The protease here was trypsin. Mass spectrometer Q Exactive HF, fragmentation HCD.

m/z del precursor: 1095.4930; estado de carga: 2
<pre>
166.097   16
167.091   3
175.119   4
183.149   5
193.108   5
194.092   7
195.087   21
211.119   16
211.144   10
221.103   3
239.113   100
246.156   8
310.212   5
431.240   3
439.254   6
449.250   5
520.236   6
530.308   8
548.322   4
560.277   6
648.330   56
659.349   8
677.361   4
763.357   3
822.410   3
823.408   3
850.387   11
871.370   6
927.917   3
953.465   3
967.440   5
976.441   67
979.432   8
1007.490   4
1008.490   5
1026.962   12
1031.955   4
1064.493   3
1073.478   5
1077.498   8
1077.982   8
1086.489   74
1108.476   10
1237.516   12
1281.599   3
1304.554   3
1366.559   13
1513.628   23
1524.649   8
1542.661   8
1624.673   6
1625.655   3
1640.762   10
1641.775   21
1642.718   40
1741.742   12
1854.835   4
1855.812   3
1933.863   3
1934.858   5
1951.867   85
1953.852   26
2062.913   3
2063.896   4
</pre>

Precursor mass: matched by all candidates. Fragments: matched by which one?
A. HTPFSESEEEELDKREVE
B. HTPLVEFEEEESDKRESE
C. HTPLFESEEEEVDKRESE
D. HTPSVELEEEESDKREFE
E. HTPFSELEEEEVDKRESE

Choice B (HTPLVEFEEEESDKRESE). The number of matched b and y ions is 6 for A, 22 for B, 13 for C, 7 for D and 10 for E.

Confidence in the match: 0.99
Matched peaks: 183.15 internal PL-28; 211.12 a2; 211.14 internal PL; 221.10 b2-18; 239.11 b2; 310.21 internal PLV; 431.24 b4-18; 439.25 internal PLVE; 449.25 b4; 520.24 y4; 530.31 b5-18; 548.32 b5; 648.33 y5; 659.35 b6-18; 677.36 b6; 763.36 y6; 850.39 y7; 871.37 y14^2; 927.92 y15^2; 953.47 b8; 967.44 y16-18^2; 976.44 y16^2; 979.43 y8; 1026.96 y17^2; 1086.49 precursor-18^2; 1108.48 y9; 1237.52 y10; 1366.56 y11; 1513.63 y12; 1524.65 b13-18; 1542.66 b13; 1624.67 y13-18; 1625.66 y13-17; 1741.74 y14; 1854.84 y15; 1933.86 y16-18; 1934.86 y16-17; 1951.87 y16